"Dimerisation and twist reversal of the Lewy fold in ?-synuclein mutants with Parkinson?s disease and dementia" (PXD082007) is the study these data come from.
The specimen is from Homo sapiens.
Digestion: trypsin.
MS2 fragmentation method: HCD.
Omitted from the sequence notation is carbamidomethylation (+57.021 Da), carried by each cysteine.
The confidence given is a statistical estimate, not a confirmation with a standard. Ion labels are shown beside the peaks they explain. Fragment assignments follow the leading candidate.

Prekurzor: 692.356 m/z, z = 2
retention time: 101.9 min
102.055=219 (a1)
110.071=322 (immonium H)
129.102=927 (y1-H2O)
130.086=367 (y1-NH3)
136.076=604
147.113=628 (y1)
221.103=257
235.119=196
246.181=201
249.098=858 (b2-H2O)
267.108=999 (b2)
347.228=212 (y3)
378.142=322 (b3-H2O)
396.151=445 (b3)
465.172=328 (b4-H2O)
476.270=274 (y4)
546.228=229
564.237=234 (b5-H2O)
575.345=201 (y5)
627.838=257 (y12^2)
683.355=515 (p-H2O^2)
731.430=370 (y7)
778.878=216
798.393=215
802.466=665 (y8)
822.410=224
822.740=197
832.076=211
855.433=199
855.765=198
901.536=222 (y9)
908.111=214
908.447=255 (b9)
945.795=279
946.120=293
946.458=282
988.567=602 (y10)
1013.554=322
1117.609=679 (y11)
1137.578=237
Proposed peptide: EHESVAGVVESLK - 0.99
Mods: none
Calculated monoisotopic mass: 1382.7042 Da
Intensity explained: 68%
Backbone bonds with an ion: 10 of 12
Protein: Isocitrate dehydrogenase [NAD] subunit gamma, mitochondrial (IDH3G, P51553)
Protein's organism: Homo sapiens
Neutral mass: 1382.697 Da
Order taken from the database: G7-V8, S11-L12